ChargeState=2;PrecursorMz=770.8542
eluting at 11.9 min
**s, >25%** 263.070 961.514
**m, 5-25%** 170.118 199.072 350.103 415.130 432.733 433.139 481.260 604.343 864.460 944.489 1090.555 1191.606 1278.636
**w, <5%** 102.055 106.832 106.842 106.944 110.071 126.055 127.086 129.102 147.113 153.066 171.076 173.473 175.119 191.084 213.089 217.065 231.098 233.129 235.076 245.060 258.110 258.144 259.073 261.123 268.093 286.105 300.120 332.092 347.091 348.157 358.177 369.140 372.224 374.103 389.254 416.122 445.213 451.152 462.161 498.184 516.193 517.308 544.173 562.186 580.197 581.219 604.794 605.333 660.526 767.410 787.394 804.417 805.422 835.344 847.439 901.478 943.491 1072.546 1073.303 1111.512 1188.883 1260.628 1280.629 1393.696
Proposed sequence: M[Oxidation]DSTEPPYSQK[hydroxyisobutyryl]R, 0.90
PTMs: oxidation on M1 and hydroxyisobutyrylation on K11
Calculated mass: 1539.6875 Da
Precursor error: +4.1 ppm
Share of listed intensity explained: 77%
Bond coverage: 10 of 11
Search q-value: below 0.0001
Protein match: Elongation factor 1-alpha 1 (Eef1a1, P10126)
Organism: Mus musculus
Observed mass: 1539.694 Da
Order taken from the database: M1-D2
Assignments: y1+ at 175.119, y2+ at 389.254, y3+ at 517.308, y4+ at 604.343, y5+ at 767.410, y6+ at 864.460, y6++ at 432.733, y7+ at 961.514, y7++ at 481.260, y8+ at 1090.555, y9+ at 1191.606, y10+ at 1278.636, b2+ at 263.070, b3+ at 350.103, b4+ at 451.152, b5+ at 580.197, y2-NH3+ at 372.224, y6-NH3+ at 847.439, y7-NH3+ at 944.489, y8-H2O+ at 1072.546, y10-H2O+ at 1260.628, b2-CH4SO+ at 199.072, b2-H2O+ at 245.060, b3-CH4SO+ at 286.105, b3-H2O+ at 332.092, b4-H2O+ at 433.139, b5-CH4SO+ at 516.193, b5-H2O+ at 562.186, a2+ at 235.076, int. TE-H2O at 213.089, int. TE at 231.098, int. PY-CO at 233.129, int. PY at 261.123, int. PYS at 348.157, int. PPY at 358.177, int. PPYS at 445.213, imm. E at 102.055

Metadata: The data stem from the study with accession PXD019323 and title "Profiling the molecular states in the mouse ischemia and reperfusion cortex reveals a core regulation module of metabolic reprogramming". Species sampled: Mus musculus. The study examines how lactate accumulating during the ischemia stage of ischemic stroke affects brain injury through protein lysine lactylation. Label-free proteome and lactylproteome profiling compared mouse ischemic cortex from sham mice, mice after 6 h ischemia, and mice after 1.5 h ischemia plus 24 h reperfusion, with three replicates per group. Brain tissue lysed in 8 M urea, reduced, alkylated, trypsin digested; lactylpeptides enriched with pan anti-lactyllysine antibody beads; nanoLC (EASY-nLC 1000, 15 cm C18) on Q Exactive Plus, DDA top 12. Proteins were proteolysed with trypsin. Fragmentation by HCD; spectra measured on Q Exactive Plus.